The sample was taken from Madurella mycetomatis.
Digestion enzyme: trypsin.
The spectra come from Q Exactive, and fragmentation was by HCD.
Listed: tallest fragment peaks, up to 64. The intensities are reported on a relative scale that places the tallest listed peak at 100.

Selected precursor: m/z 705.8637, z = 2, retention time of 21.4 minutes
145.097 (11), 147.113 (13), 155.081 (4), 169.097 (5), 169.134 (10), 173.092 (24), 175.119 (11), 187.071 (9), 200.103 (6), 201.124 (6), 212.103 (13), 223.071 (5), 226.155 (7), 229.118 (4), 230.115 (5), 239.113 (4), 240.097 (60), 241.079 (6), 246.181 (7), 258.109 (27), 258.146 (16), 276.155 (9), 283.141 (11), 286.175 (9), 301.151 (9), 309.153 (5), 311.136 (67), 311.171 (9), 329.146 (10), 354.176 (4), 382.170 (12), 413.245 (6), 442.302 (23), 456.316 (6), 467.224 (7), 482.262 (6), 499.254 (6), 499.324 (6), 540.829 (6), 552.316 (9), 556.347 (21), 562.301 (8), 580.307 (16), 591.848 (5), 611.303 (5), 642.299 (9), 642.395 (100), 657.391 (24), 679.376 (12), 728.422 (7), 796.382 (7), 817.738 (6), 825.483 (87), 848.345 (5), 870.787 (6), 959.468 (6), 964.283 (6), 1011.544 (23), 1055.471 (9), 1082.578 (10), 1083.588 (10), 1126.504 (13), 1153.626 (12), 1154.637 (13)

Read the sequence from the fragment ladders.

The precursor's neutral mass is 1409.713 Da, given m/z 705.8637 and charge 2+.

From the C-terminus, the y series, with water plus one proton (19.018) as its origin:
y1 147.113: +128.095 = K
y2 246.181: +99.068 = V
y4 442.302: +196.121 = perhaps P + V (order unknown)
y5 499.324: +57.022 = G
y6 556.347: +57.023 = G
y7 657.391: +101.044 = T
y8 728.422: +71.031 = A
y9 825.483: +97.061 = P
y(n) 1011.544: +186.061 = perhaps W, or A + D, or E + G (order unknown)
y(n) 1082.578: +71.034 = A
y(n) 1153.626: +71.048 = A
Subtracting the last y ion from MH+: 257.09 = perhaps C(+57.02) + P, or E + Q (order unknown)

From the N-terminus, the b series, with one proton (1.007) as its origin:
b2 258.109: +257.102 = perhaps A + W, or C(+57.02) + P, or E + Q (order unknown)
b3 329.146: +71.037 = A

That gives <gap 257.102>AA<gap 186.061>PATGG<gap 196.121>VK; these steps do not settle the rest.

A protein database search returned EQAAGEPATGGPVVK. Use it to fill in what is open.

EQ accounts for the 257.102 gap (calc. 257.101).
GE accounts for the 186.061 gap (calc. 186.064).
PV accounts for the 196.121 gap (calc. 196.121).
Calculated mass 1409.715 Da; observed 1409.713 Da.

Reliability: 0.99
Assignments:
  825.483 y(9)
  311.136 b(3)-H2O
  240.097 b(2)-H2O
  258.109 b(2)
  173.092 internal AT
  657.391 y(7)
  1011.544 y(11)
  442.302 y(4)
  556.347 y(6)
  212.103 internal GGP
  1154.637 y(13) 13C
  147.113 y(1)
  1153.626 y(13)
  382.170 b(4)-H2O
  145.097 internal AT-CO
  1083.588 y(12) 13C
  329.146 b(3)
  1082.578 y(12)
  187.071 internal GE
  301.151 a(3)
  311.171 internal GGPV
  728.422 y(8)
  246.181 y(2)
  499.324 y(5)
  200.103 internal QA
  413.245 y(9)++
  241.079 b(2)-NH3
  230.115 a(2)
  169.097 internal PA
  155.081 internal GP